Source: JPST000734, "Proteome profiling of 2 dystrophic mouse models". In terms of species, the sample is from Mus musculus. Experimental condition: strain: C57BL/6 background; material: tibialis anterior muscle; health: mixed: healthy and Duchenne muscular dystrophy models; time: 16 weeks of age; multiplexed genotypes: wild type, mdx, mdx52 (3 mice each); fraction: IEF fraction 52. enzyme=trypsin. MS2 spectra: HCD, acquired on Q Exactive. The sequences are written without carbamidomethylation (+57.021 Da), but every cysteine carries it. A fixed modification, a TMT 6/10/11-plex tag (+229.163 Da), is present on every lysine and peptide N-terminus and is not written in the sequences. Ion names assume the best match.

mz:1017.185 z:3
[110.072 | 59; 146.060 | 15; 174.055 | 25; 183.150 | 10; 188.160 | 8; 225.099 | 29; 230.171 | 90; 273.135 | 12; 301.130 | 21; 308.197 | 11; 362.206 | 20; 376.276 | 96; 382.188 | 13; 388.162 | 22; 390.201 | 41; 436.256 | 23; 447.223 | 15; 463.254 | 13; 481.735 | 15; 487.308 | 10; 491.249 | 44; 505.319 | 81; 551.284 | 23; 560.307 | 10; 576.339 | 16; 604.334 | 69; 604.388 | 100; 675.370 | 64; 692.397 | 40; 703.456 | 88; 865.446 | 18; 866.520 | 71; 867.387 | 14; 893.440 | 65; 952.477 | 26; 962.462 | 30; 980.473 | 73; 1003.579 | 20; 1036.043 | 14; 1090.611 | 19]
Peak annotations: [(376.276, "y1"), (505.319, "y2"), (604.388, "y3"), (703.456, "y4"), (866.520, "y5"), (1003.579, "y6"), (1090.611, "y7"), (390.201, "b1"), (491.249, "b2"), (604.334, "b3"), (675.370, "b4"), (893.440, "b5"), (980.473, "b6"), (487.308, "y2-H2O"), (962.462, "b6-H2O"), (362.206, "a1"), (463.254, "a2"), (576.339, "a3"), (865.446, "a5"), (952.477, "a6"), (225.099, "internal SH"), (273.135, "internal HY-CO"), (301.130, "internal HY"), (308.197, "internal PPL"), (388.162, "internal SHY"), (436.256, "internal PPLQ"), (551.284, "internal PPLQD"), (110.072, "H immonium"), (230.171, "whole tag")]
Rank 1: CTLAW[Dioxidation]SPPLQDGGSDISHYVVEK (90%)
PTMs: dioxidation on W5
Calculated monoisotopic mass: 3048.5268 Da
Intensity explained: 87%
Bonds covered: 13 of 22
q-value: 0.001
Protein's organism: Mus musculus
Observed mass: 3048.533 Da